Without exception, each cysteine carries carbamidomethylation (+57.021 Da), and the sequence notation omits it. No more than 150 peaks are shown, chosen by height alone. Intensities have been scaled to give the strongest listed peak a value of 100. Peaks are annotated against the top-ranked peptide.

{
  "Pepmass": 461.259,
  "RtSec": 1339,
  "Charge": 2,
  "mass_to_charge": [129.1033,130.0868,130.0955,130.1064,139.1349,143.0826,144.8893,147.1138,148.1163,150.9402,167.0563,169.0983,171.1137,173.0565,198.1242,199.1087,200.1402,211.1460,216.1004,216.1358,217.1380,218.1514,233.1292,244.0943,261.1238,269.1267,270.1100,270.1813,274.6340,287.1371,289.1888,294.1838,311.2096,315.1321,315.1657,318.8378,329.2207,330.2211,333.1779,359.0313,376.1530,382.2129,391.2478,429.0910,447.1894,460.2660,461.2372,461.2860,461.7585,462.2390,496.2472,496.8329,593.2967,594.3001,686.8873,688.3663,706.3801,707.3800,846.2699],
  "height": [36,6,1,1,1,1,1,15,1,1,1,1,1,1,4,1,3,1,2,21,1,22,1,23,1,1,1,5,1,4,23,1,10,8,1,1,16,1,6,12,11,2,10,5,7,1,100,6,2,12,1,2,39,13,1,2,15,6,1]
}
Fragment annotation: y5 (593.2967), y1-H2O (129.1033), y2 (218.1514), b2 (216.1358), b3 (329.2207), y6 (706.3801), y1 (147.1138), y5 iso1 (594.3001), int PYD (376.1530), b3-H2O (311.2096), int PYDA (447.1894), y6 iso1 (707.3800), y1-NH3 (130.0868), y3 (333.1779), b2-H2O (198.1242), y2-H2O (200.1402), y6-H2O (688.3663), int PY-CO (233.1292), y1-H2O iso1 (130.1064), y4 (496.2472), b2-NH3 (199.1087), b2 iso1 (217.1380), y3-H2O (315.1657), int IP (211.1460), int PY (261.1238), b3 iso1 (330.2211), y1 iso1 (148.1163)
Sequence: SKIPYDAK
P(correct): 99%
Elemental formula: C42H68N10O13
Share of listed intensity explained: 51%
Organism: Homo sapiens
Precursor neutral mass: 920.503 Da
Order not fixed by the main ion series: S1-K2

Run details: Derived from Homo sapiens. The peptides come from proteins digested with trypsin. Ion dissociation was performed by HCD.